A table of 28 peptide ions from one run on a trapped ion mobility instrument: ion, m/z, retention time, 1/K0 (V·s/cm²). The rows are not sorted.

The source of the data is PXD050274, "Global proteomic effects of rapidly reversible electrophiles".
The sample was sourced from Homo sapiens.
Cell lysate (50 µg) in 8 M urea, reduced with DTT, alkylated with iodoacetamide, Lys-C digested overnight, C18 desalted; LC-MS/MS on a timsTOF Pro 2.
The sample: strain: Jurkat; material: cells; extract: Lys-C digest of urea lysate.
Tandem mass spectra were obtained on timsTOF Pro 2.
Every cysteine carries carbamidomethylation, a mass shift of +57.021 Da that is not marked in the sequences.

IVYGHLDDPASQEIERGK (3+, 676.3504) RT 25.5 min; 1/K0 = 0.953
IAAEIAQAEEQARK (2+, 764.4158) RT 23.9 min; 1/K0 = 1.061
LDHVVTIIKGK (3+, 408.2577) RT 22.2 min; 1/K0 = 0.737
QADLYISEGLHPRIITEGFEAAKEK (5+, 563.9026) RT 34.2 min; 1/K0 = 0.873
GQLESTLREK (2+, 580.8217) RT 18.8 min; 1/K0 = 0.916
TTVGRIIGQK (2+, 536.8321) RT 20.5 min; 1/K0 = 0.912
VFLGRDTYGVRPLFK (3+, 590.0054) RT 32.1 min; 1/K0 = 0.912
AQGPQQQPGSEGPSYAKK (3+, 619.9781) RT 15.7 min; 1/K0 = 0.836
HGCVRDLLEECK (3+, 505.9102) RT 23.0 min; 1/K0 = 0.826
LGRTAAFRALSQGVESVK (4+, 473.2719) RT 28.6 min; 1/K0 = 0.839
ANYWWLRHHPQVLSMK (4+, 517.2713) RT 30.4 min; 1/K0 = 0.807
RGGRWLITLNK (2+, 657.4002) RT 27.0 min; 1/K0 = 0.981
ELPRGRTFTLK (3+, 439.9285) RT 22.7 min; 1/K0 = 0.761
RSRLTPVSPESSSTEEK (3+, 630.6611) RT 17.0 min; 1/K0 = 0.910
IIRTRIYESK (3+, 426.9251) RT 17.7 min; 1/K0 = 0.727
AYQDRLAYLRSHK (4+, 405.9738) RT 21.3 min; 1/K0 = 0.754
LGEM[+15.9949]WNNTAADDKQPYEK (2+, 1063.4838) RT 23.8 min; 1/K0 = 1.155
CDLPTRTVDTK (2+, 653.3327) RT 19.0 min; 1/K0 = 0.948
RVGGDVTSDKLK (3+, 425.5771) RT 15.6 min; 1/K0 = 0.763
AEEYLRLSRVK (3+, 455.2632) RT 23.0 min; 1/K0 = 0.729
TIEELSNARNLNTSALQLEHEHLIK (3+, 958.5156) RT 32.8 min; 1/K0 = 1.166
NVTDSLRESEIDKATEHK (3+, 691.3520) RT 22.9 min; 1/K0 = 0.933
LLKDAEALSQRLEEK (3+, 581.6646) RT 28.2 min; 1/K0 = 0.903
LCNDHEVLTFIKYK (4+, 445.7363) RT 30.8 min; 1/K0 = 0.791
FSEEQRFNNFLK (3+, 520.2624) RT 30.4 min; 1/K0 = 0.800
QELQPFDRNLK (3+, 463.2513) RT 25.4 min; 1/K0 = 0.799
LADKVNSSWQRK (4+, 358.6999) RT 17.6 min; 1/K0 = 0.716
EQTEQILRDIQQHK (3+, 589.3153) RT 27.5 min; 1/K0 = 0.839